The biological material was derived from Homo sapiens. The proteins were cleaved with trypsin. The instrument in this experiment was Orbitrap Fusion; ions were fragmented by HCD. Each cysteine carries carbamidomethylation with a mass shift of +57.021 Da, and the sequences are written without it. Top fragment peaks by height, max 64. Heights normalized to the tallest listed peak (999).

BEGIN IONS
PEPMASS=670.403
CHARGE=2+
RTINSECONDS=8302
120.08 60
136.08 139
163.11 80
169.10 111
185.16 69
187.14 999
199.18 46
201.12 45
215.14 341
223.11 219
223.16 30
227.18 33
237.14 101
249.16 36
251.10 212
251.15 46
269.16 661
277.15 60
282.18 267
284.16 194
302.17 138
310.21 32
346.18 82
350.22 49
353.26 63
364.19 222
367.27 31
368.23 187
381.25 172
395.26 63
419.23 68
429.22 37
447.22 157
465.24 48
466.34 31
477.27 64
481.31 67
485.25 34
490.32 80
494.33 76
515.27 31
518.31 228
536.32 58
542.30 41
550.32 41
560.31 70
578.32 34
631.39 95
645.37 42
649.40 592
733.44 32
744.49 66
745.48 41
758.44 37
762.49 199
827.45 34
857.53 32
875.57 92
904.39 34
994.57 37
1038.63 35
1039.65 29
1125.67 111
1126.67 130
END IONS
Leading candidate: TLSYLLPAIVHI (very high, 99%)
Elemental formula: C65H106N14O16
Monoisotopic mass: 1338.7911 Da
Source protein: Probable ATP-dependent RNA helicase DDX5 (DDX5, P17844)
Organism: Homo sapiens
Fragment assignments:
Imm-Y: 136.08
int PA: 169.10
a(2)+: 187.14
int LL-CO: 199.18
int LS: 201.12
b(2)+: 215.14
int SY-CO: 223.11
int LL: 227.18
int VH: 237.14
int YL-CO: 249.16
int SY: 251.10
y(2)-H2O+: 251.15
y(2)+: 269.16
int YL: 277.15
int LPA: 282.18
b(3)-H2O+: 284.16
b(3)+: 302.17
int LSY-H2O: 346.18
y(3)-H2O+: 350.22
int LSY: 364.19
y(3)+: 368.23
int PAIV: 381.25
int LLPA: 395.26
b(4)-H2O+: 447.22
b(4)+: 465.24
int LSYL: 477.27
y(4)+: 481.31
int PAIVH: 518.31
a(5)+: 550.32
b(5)-H2O+: 560.31
b(5)+: 578.32
y(6)+: 649.40
y(7)+: 762.49
y(8)+: 875.57
y(9)+: 1038.63
y(10)+: 1125.67
y(10)+ isotope: 1126.67